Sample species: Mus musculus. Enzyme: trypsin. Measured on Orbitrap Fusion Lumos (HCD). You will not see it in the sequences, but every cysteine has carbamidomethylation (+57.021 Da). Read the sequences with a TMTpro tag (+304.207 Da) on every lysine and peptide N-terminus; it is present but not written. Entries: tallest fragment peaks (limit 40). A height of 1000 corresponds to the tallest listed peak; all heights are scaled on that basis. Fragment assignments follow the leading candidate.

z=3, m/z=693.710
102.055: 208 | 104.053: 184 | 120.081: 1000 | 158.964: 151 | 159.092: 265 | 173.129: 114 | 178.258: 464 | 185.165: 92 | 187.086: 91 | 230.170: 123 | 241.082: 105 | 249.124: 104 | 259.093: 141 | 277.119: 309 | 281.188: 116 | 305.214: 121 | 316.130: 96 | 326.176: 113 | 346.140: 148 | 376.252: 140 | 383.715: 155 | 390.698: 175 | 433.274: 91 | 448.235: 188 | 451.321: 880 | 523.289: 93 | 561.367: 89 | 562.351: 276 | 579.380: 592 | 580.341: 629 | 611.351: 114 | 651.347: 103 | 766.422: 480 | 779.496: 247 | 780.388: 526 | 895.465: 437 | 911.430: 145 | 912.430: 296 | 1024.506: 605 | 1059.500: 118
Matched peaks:
- 102.055: immonium E
- 120.081: immonium F
- 159.092: immonium W
- 241.082: internal-EE-H2O
- 249.124: internal-EF-CO
- 259.093: internal-EE
- 277.119: internal-EF
- 305.214: cleaved tag
- 316.130: internal-WE
- 376.252: b(1)+
- 433.274: b(2)+
- 451.321: y(1)+
- 561.367: y(2)-H2O+
- 562.351: y(2)-NH3+
- 579.380: y(2)+
- 580.341: b(3)+
- 766.422: b(4)+
- 779.496: y(4)+
- 895.465: b(5)+
- 1024.506: b(6)+
Possible sequences: {"AGFWEEFESLQK": "99%"}
PTMs: only the fixed ones
Theoretical neutral mass: 2078.0970 Da
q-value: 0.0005
Taxon: Mus musculus
Order not fixed by the main ion series: F7-E8, S9-L10